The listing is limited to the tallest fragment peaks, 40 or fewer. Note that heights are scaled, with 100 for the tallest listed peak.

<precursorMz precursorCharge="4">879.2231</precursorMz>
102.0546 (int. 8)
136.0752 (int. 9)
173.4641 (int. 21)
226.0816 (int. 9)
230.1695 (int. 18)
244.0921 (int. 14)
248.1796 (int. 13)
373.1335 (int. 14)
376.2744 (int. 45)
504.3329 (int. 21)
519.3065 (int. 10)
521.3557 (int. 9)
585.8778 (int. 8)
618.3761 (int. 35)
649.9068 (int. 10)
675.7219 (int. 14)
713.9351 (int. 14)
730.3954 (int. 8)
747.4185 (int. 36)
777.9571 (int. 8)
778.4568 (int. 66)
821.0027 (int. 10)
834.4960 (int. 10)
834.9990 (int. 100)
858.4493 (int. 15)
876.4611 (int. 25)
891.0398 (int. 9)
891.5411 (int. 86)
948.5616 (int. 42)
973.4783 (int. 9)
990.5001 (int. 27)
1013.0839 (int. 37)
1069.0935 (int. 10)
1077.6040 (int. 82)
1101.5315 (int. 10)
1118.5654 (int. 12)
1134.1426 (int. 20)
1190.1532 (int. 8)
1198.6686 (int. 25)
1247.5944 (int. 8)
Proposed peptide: [+229.1629]-LEVIK[+229.1629]EQQELINEELEQNEENQK[+229.1629]
Reliability: 0.99
Modifications: a TMT 6/10/11-plex tag on the N-terminus, a TMT 6/10/11-plex tag on K5 and a TMT 6/10/11-plex tag on K23 | Molecular formula: C143[13C]12H256N35[15N]3O53 | Precursor error: -5.3 ppm | Explained intensity: 89% | Backbone bonds with an ion: 18 of 22 | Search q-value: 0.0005 | Organism: Chaetomium thermophilum | Precursor neutral mass: 3512.863 Da
Annotation: 102.0546 [imm. E]; 226.0816 [int NE-18]; 230.1695 [intact tag]; 244.0921 [int NE]; 373.1335 [int NEE]; 376.2744 [y1]; 504.3329 [y2]; 521.3557 [b5^2]; 585.8778 [b6^2]; 618.3761 [y3]; 649.9068 [b7^2]; 713.9351 [b8^2]; 730.3954 [y4-17]; 747.4185 [y4]; 778.4568 [b9^2]; 834.9990 [b10^2]; 858.4493 [y5-18]; 876.4611 [y5]; 891.5411 [b11^2]; 948.5616 [b12^2]; 973.4783 [y6-17]; 990.5001 [y6]; 1013.0839 [b13^2]; 1069.0935 [b14-17^2]; 1077.6040 [b14^2]; 1101.5315 [y7-17]; 1118.5654 [y7]; 1134.1426 [b15^2]; 1190.1532 [b16-17^2]; 1198.6686 [b16^2]; 1247.5944 [y8]

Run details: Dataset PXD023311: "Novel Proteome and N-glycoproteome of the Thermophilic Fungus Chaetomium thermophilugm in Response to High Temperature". The sample comes from Thermochaetoides thermophila. Sample conditions: strain: CGMCC 3.17990; material: mycelium; medium: CCM medium; time: 3 days growth; temperature: 30, 50 and 55 °C mixed in one TMT set; fraction: 5. The digesting enzyme was trypsin. The mass spectrometer used was Q Exactive Plus, with HCD as the fragmentation method.